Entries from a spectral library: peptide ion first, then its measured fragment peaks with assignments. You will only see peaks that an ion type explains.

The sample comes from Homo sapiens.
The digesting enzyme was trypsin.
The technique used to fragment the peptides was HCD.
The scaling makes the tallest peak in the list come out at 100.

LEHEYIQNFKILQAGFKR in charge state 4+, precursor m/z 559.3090
110.072 29 "imm. H"
120.081 32 "imm. F"
136.075 22 "imm. Y"
175.118 23 "y1"
215.138 31 "a2"
242.149 6 "int IQ"
267.108 23 "int EH"
289.674 22 "y5^2"
380.191 18 "b3"
410.244 7 "y7^2"
430.169 8 "int HEY"
450.280 18 "y3"
466.786 11 "y8^2"
498.776 74 "y16^4"
499.027 100 "y16^4 isotope"
507.303 57 "y4"
509.234 22 "b4"
522.317 8 "y9-NH3^2"
530.834 36 "y9^2"
531.035 18 "y17^4"
578.346 63 "y5"
661.391 11 "y11^2"
661.888 11 "y11^2 isotope"
664.694 28 "y16^3"
672.299 47 "b5"
706.401 42 "y6"
716.907 23 "y12-NH3^2"
717.407 23 "y12-NH3^2 isotope"
725.422 11 "y12^2"
785.377 28 "b6"
819.481 27 "y7"
913.427 8 "b7"
932.561 28 "y8"
1027.483 8 "b8"
Chance of being right: 0.99

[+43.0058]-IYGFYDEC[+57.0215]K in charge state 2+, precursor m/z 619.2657
86.097 98 "imm. L/I"
102.056 9 "imm. E"
120.081 47 "imm. F"
129.102 100 "a1"
130.087 4 "y1-NH3"
133.043 4 "imm. C(cam)"
136.076 63 "imm. Y"
147.113 12 "y1"
157.097 31 "b1"
307.143 27 "y2"
320.161 9 "b2"
368.163 3 "int YGF"
377.182 5 "b3"
405.105 3 "int DEC[+57.0215]"
418.175 13 "y3-H2O"
436.190 4 "y3"
551.210 5 "y4"
714.277 5 "y5"
Chance of being right: 0.99

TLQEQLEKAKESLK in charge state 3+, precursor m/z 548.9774
101.072 28 "imm. Q"
102.056 8 "imm. E"
129.102 49 "y1-H2O"
130.087 16 "y1-NH3"
147.113 21 "y1"
173.129 10 "int SL-CO"
183.113 4 "int SL-H2O"
187.144 100 "a2"
197.128 5 "b2-H2O"
201.123 7 "int SL"
215.139 13 "b2"
240.098 8 "int QE-H2O"
242.150 5 "int LQ"
258.108 7 "int QE"
260.196 4 "y2"
347.229 8 "y3"
476.275 5 "y4"
578.831 4 "y10-NH3^2"
585.332 3 "b10^2"
604.368 5 "y5"
642.861 7 "y11-H2O^2"
651.865 5 "y11^2"
657.396 5 "y6-H2O"
675.402 9 "y6"
706.891 12 "y12-H2O^2"
707.386 28 "y12-NH3^2"
715.886 6 "y12^2"
803.508 6 "y7"
932.542 6 "y8"
1045.624 6 "y9"
Chance of being right: 0.99